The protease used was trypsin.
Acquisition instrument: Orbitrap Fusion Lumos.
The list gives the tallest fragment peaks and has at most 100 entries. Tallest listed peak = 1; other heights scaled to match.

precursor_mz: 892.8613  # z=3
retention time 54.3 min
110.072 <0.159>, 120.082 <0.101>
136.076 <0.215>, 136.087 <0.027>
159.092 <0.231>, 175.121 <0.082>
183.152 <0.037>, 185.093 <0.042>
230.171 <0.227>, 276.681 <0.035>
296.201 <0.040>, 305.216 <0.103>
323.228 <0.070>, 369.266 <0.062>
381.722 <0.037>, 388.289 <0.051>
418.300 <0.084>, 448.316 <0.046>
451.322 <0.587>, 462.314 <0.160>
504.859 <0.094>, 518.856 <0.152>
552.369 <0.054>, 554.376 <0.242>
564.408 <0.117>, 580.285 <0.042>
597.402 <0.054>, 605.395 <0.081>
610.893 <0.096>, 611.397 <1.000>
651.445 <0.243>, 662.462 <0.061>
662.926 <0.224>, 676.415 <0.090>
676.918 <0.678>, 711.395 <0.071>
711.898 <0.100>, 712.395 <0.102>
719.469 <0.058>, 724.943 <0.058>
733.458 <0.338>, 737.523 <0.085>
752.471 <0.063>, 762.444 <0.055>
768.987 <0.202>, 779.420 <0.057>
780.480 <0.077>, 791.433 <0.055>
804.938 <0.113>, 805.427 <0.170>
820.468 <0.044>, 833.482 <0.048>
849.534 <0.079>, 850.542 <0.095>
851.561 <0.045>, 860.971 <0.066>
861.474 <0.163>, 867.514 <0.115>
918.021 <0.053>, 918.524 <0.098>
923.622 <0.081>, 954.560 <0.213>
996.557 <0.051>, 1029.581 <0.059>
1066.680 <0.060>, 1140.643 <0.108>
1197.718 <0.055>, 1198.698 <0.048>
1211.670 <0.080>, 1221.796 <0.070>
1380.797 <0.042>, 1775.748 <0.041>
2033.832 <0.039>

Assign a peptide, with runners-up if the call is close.
[TMTpro]-K[TMTpro]VSIANMLAWSSESIK[TMTpro]
Reliability: 0.99

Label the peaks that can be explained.
imm W (159.09); cleaved tag (305.22); b1++ (369.27); y1 (451.32); b3++ (462.31); b4++ (518.86); b5++ (554.38); y2 (564.41); b6++ (611.40); y3 (651.45); b7++ (676.92); b8-NH3++ (724.94); b8++ (733.46); b1 (737.52); b9++ (768.99); y4 (780.48); y5 (867.51); b3 (923.62); y6 (954.56); y7 (1140.64); y8 (1211.67); b6 (1221.80)

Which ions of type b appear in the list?
b1, b3, b4, b5, b6, b7, b8 and b9.